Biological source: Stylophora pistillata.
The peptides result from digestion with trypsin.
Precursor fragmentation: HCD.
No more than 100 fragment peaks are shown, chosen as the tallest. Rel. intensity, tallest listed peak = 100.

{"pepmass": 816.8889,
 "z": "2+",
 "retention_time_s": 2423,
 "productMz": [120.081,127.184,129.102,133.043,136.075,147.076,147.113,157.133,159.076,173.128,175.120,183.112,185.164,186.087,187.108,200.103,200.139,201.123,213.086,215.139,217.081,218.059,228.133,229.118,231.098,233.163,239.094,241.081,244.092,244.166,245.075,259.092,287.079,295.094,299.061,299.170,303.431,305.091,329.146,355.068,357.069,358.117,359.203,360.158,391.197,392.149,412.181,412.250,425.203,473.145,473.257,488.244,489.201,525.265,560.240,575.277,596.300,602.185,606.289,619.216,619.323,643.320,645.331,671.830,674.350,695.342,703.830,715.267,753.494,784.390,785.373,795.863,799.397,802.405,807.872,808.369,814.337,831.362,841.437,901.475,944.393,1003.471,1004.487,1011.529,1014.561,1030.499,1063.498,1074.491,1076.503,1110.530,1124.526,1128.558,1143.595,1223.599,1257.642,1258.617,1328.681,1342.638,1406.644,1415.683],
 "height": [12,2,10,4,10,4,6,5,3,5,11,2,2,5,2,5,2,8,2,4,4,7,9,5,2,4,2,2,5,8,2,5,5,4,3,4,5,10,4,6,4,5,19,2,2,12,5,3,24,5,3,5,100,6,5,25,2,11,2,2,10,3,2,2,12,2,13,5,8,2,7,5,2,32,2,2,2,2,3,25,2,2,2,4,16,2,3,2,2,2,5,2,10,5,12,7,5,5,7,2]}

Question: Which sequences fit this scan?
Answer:
* C[Carbamidomethyl]GSANELVQVSEPSR (confidence 99%)

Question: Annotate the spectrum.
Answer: 133.043: a1 | 175.120: y1 | 218.059: b2 | 287.079: b3-18 | 305.091: b3 | 358.117: b4-18 | 359.203: y3 | 473.145: b5-17 | 488.244: y4 | 575.277: y5 | 602.185: b6-17 | 619.216: b6 | 674.350: y6 | 715.267: b7-17 | 784.390: y7-18 | 785.373: y7-17 | 802.405: y7 | 807.872: precursor-18^2 | 808.369: precursor-17^2 | 814.337: b8-17 | 831.362: b8 | 901.475: y8 | 1014.561: y9 | 1143.595: y10 | 1257.642: y11 | 1328.681: y12

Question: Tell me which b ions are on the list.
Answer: b2, b3, b6 and b8.

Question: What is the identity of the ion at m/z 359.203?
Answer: m/z 359.203 corresponds to y3, i.e. the last 3 residues (PSR), charge 1+.